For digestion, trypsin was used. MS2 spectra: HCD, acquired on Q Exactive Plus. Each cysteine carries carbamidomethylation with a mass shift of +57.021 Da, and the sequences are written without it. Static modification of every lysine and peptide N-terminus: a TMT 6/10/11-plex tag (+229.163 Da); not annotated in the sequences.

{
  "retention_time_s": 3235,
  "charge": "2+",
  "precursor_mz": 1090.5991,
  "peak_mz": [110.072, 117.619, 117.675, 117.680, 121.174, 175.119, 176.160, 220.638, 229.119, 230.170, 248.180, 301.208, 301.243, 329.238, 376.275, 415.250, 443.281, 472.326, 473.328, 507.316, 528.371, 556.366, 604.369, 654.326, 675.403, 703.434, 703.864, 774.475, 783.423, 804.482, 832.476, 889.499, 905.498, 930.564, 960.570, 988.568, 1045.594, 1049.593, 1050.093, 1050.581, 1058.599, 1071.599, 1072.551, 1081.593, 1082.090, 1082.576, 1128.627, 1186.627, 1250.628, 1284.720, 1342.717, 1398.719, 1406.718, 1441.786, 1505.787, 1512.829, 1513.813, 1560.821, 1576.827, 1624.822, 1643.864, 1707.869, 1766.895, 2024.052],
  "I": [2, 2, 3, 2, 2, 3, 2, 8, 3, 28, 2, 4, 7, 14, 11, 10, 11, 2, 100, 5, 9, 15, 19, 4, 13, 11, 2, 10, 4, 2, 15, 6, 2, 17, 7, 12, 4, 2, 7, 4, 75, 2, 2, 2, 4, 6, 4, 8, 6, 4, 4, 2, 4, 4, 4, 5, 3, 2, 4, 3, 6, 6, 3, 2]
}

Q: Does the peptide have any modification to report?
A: Yes; oxidation on M8.

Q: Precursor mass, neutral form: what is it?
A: Taking the proton mass 1.00728 off the m/z and then multiplying by 2 gives 2179.184 Da.

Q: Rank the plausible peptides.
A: VNIFEGVM(ox)DGVVAMPK, probability 99%

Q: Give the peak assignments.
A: 230.170 (whole tag), 301.243 (a1), 329.238 (b1), 376.275 (y1), 443.281 (b2), 473.328 (y2), 528.371 (a3), 556.366 (b3), 604.369 (y3), 675.403 (y4), 703.434 (b4), 774.475 (y5), 804.482 (a5), 832.476 (b5), 889.499 (b6), 930.564 (y7), 960.570 (a7), 988.568 (b7), 1045.594 (y8), 1058.599 (prec-CH4SO²⁺), 1071.599 (b8-CH4SO), 1081.593 (prec-H2O²⁺), 1082.090 (prec-NH3²⁺), 1128.627 (y9-CH4SO), 1186.627 (b9-CH4SO), 1250.628 (b9), 1284.720 (y11-CH4SO), 1342.717 (b11-CH4SO), 1406.718 (b11), 1441.786 (b12-CH4SO), 1505.787 (b12), 1512.829 (b13-CH4SO), 1560.821 (y13-CH4SO), 1576.827 (b13), 1624.822 (y13), 1643.864 (b14-CH4SO), 1707.869 (b14)

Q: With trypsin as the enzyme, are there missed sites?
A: None were missed.

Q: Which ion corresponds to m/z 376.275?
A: The peak at m/z 376.275 comes from y1, that is, the last residue (K), charge 1+.

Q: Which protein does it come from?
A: Molybdopterin oxidoreductase (DQK91_01690, A0A6P1ZMU5), residues 620 to 635 (shared; other genes: 1).